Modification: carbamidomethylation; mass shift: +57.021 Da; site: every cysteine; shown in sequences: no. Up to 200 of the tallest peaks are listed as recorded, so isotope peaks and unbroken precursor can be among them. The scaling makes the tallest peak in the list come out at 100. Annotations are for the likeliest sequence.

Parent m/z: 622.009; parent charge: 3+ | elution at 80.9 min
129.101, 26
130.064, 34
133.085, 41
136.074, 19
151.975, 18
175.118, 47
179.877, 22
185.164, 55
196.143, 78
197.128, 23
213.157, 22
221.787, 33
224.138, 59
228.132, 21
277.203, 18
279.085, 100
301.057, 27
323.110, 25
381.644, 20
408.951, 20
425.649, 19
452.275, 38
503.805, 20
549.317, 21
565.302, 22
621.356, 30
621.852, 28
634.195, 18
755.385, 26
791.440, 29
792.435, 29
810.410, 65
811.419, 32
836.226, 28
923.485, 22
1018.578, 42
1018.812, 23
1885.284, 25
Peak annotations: 175.118: y1+; 565.302: y4+; 810.410: y7+; 923.485: y8+; 213.157: b2+; 185.164: a2+; 136.074: Y immonium; 811.419: y7+ iso1
Candidate peptides:
#1 VILDTLTGGALGSTYQVR: 90%
PTMs: none
Chemical formula: C82H138N22O27
Calculated monoisotopic mass: 1863.0102 Da
Species: Nitrospira moscoviensis
Residues the ladder does not order: V1-I2, L3-A10, G12-T14, Y15-V17

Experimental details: The sample material stems from Nitrospira moscoviensis. The digest was prepared with trypsin. Acquired on Q Exactive.